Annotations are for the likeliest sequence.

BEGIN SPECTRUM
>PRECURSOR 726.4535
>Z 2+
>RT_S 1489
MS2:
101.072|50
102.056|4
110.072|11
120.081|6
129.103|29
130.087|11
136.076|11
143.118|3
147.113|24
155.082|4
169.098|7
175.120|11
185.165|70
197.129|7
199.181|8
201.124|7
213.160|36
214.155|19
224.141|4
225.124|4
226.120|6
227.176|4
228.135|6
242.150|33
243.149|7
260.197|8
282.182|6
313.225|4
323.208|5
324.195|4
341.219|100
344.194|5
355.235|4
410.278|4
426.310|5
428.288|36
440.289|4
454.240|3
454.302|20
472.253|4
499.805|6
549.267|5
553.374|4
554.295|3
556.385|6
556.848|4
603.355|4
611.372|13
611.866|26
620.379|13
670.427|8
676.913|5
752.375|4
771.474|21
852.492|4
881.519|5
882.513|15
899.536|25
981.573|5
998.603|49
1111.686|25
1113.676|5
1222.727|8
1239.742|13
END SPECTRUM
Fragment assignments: y1 +K = 147.113; y2 +L = 260.197; y4 +PA = 428.288; y5 +K = 556.385; y6 +N = 670.427; y7 +T = 771.474; y8 +Q = 899.536; y9 +V = 998.603; y9++ = 499.805; y10 +I = 1111.686; y11 +Q = 1239.742; y11++ = 620.379; y12++ +I = 676.913; b2 +VI = 213.160; b3 +Q = 341.219; b4 +I = 454.302; b5 +V = 553.374; y1-H2O = 129.103; y1-NH3 = 130.087; y4-H2O = 410.278; y8-H2O = 881.519; y8-NH3 = 882.513; y9-NH3 = 981.573; y11-NH3 = 1222.727; y11-H2O++ = 611.372; y11-NH3++ = 611.866; b3-H2O = 323.208; b3-NH3 = 324.195; a2 = 185.165; a3 = 313.225; a4 = 426.310; int. PA = 169.098; int. IQ-CO = 214.155; int. VQ = 228.135; int. IQ = 242.150; int. PAL = 282.182; int. TNK = 344.194; int. IQI = 355.235; int. QTNK = 472.253; imm(Q) = 101.072
Sequence: VIQIVQTNKPALK
How sure: near certain, 99%
Mods: none; Calculated monoisotopic mass: 1450.8871 Da; Error: +3.6 ppm; Intensity explained: 85%; Bond coverage: 11 of 12; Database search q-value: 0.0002; From protein: Heat shock protein 20.7 (A4U847); Residues whose order the peaks leave open: P10-A11

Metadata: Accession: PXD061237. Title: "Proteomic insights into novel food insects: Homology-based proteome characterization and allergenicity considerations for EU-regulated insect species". Experimental condition: material: dried whole insect powder. Cleaved with trypsin. Acquisition was done on Q Exactive HF.